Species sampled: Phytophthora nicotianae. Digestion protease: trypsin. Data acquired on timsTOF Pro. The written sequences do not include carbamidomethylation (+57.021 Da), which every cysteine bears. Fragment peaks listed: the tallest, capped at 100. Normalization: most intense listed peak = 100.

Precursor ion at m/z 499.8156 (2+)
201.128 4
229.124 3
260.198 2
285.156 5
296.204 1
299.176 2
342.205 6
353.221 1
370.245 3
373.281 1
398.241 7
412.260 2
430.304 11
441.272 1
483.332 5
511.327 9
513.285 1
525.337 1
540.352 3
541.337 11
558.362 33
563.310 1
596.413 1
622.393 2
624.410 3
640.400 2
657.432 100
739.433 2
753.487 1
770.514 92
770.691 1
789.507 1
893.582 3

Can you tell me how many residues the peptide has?
The peptide has 9 residues.

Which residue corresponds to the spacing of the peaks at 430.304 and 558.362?
Between the peaks lies a gap of 128.058, matching glutamine (Q), for which the residue mass is 128.059.

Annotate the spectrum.
- y2, 260.198
- int VQG, 285.156
- b3, 342.205
- y3, 373.281
- int IVQG, 398.241
- int QGLI, 412.260
- y4, 430.304
- b4, 441.272
- y5-17, 541.337
- y5, 558.362
- y6-17, 640.400
- y6, 657.432
- b7, 739.433
- y7-17, 753.487
- y7, 770.514

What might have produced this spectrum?
#1 DLIVQGLIK: 99%

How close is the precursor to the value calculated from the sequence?
The error is -0.5 ppm, given a calculated m/z of 499.8159.